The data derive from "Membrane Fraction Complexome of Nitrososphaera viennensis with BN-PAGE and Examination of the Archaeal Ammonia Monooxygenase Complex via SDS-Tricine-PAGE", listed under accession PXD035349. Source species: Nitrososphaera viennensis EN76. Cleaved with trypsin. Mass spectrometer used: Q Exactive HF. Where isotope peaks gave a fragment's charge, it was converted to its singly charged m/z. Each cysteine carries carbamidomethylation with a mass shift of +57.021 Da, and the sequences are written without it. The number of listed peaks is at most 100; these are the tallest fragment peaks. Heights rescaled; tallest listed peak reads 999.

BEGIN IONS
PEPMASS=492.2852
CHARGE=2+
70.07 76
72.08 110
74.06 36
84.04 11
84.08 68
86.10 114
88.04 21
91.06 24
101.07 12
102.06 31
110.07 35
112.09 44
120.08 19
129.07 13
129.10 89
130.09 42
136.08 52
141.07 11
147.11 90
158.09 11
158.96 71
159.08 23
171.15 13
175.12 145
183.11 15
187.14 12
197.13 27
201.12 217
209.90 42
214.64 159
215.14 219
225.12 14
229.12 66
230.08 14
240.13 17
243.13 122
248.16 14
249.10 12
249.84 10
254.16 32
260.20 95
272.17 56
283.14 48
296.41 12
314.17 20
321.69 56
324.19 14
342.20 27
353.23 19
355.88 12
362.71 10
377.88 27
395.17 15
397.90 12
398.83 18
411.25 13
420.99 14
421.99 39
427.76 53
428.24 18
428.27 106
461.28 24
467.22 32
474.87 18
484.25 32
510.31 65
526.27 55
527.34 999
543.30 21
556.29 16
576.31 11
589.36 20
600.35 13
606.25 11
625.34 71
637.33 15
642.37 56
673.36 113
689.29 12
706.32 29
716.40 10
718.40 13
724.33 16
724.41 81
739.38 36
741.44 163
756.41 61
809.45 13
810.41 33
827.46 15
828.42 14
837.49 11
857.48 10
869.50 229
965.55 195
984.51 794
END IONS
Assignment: EIVVDRPR
Posterior probability: 0.99
Not ruled out: nothing close
Modified residues: none; Elemental formula: C42H74N14O13; Calculated monoisotopic mass: 982.5560 Da; Precursor error: -0.1 ppm; Explained intensity: 29%; Bond coverage: 7 of 7; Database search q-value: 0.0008; Protein's organism: Nitrososphaera viennensis
Fragment matches: 70.07 = Imm-P, 72.08 = Imm-V, 84.04 = Imm-E-H2O, 86.10 = Imm-L/I, 88.04 = Imm-D, 102.06 = a1, 112.09 = Imm-R-NH3, 158.09 = y1-NH3, 175.12 = y1, 215.14 = a2, 225.12 = b2-H2O, 243.13 = b2, 254.16 = y2-H2O, 272.17 = y2, 314.17 = int. VVD, 321.69 = y5++, 324.19 = b3-H2O, 342.20 = b3, 362.71 = y6-NH3++, 411.25 = y3-NH3, 427.76 = y7++, 428.27 = y3, 526.27 = y4-NH3, 543.30 = y4, 556.29 = b5, 625.34 = y5-NH3, 642.37 = y5, 724.41 = y6-NH3, 741.44 = y6, 809.45 = b7, 837.49 = y7-NH3